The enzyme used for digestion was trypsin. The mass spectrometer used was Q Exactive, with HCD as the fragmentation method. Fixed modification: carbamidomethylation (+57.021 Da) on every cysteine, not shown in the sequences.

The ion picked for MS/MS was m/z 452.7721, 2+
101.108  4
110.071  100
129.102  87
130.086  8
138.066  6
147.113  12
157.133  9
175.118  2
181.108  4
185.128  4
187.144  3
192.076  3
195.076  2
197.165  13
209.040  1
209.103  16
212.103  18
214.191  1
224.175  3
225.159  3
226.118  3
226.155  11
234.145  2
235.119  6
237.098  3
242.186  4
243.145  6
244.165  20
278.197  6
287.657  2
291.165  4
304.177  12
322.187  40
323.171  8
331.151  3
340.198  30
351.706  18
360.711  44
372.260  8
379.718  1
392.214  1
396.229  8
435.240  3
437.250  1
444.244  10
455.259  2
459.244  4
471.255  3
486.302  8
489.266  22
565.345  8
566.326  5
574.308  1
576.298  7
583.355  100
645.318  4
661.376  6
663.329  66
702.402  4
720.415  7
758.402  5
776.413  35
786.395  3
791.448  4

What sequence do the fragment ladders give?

Precursor record: m/z 452.7721 | charge 2+ | neutral mass 903.530 Da.

y series, read from the C-terminus, beginning at water plus a proton (19.018):
y1 147.113: +128.095 = K
y2 244.165: +97.052 = P
y3 372.260: +128.095 = K
y4 486.302: +114.042 = N
y5 583.355: +97.053 = P
y6 720.415: +137.060 = H
y7 791.448: +71.033 = A
Last y -> MH+ (whole peptide): 113.09 = L/I

Stepping through the b ions from the N-terminus, beginning from a proton (1.007):
b2 185.128: +184.121 = a mass that would fit A + L/I
b3 322.187: +137.059 = H
b? 661.376: +339.189 = a stretch of undetermined residues
What remains between the final b ion and the whole peptide (MH+, less water)? 225.15 = a mass that would fit K + P

Sequence matched: LAHPNKPK (theoretical mass 903.529 Da). Note that the steps do not separate L from I.

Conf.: 99%
Ion assignments: 101.108 = imm(K) | 110.071 = imm(H) | 129.102 = y1-H2O | 130.086 = y1-NH3 | 147.113 = y1 | 157.133 = a2 | 181.108 = int(AH-CO) | 185.128 = b2 | 209.103 = int(AH) | 212.103 = int(PN) | 226.155 = y2-H2O | 235.119 = int(HP) | 243.145 = int(NK) | 244.165 = y2 | 304.177 = b3-H2O | 322.187 = b3 | 340.198 = int(PNK) | 360.711 = y6(2+) | 372.260 = y3 | 379.718 = b7(2+) | 396.229 = y7(2+) | 437.250 = int(PNKP) | 486.302 = y4 | 566.326 = y5-NH3 | 583.355 = y5 | 661.376 = b6 | 720.415 = y6 | 791.448 = y7
Another precursor seems to contribute: KISSPTGSK [z=2] - 234.145 = y2 | 242.186 = b2 | 291.165 = y3 | 392.214 = y4 | 489.266 = y5 | 576.298 = y6 | 663.329 = y7 | 758.402 = b8 | 776.413 = y8